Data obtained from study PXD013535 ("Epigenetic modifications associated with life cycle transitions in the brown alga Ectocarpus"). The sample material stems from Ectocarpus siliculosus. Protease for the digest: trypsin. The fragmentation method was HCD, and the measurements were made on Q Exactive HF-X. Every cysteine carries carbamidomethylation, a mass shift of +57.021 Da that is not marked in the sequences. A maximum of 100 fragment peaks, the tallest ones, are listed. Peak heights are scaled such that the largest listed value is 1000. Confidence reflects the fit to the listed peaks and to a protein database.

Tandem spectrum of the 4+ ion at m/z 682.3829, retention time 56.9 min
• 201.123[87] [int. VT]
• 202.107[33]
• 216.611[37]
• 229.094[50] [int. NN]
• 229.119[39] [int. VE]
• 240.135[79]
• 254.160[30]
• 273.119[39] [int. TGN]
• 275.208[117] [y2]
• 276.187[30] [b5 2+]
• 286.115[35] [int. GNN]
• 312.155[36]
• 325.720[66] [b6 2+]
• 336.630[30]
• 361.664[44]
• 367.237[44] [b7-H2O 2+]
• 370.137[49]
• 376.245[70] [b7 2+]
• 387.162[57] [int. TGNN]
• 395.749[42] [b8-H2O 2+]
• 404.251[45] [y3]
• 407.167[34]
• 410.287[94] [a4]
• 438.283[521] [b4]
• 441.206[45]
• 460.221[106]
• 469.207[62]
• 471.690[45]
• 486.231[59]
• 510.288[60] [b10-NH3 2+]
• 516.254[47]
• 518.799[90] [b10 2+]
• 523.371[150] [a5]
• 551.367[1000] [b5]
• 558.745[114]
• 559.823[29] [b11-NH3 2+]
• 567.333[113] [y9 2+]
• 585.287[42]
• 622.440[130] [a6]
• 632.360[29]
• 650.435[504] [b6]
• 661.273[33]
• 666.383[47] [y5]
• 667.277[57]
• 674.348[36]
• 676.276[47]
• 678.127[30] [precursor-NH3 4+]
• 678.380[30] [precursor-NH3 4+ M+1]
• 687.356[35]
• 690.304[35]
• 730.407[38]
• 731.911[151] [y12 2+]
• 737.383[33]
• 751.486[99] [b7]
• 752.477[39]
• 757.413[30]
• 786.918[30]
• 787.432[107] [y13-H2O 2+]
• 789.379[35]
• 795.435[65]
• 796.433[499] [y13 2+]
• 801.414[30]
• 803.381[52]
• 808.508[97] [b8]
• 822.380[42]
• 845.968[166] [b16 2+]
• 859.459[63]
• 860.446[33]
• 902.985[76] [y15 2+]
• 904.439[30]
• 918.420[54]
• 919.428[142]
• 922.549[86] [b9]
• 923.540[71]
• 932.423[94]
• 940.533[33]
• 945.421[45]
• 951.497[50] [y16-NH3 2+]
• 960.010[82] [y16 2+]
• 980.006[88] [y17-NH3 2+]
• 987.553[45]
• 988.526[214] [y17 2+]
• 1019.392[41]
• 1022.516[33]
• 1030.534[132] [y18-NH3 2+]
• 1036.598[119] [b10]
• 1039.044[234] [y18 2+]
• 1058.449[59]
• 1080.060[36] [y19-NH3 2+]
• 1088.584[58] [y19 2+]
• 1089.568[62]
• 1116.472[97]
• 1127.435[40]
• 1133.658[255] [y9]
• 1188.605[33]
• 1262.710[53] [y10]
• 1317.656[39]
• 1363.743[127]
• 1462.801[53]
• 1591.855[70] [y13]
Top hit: RAPIIVTGNNVEVTEPLKEYVEKK [99%]
Mods: none
Precursor error: +0.4 ppm
Explained intensity: 69%
Cleavages seen: 15 of 23
Source protein: Ribosomal protein rpS22, plastidal (rps22, D8LG85)
Position in protein: 65-88
Protein's organism: Ectocarpus siliculosus
Measured neutral mass: 2725.502 Da
Order not fixed by the main ion series: R1-I4, V13-T14, L17-E19, Y20-V21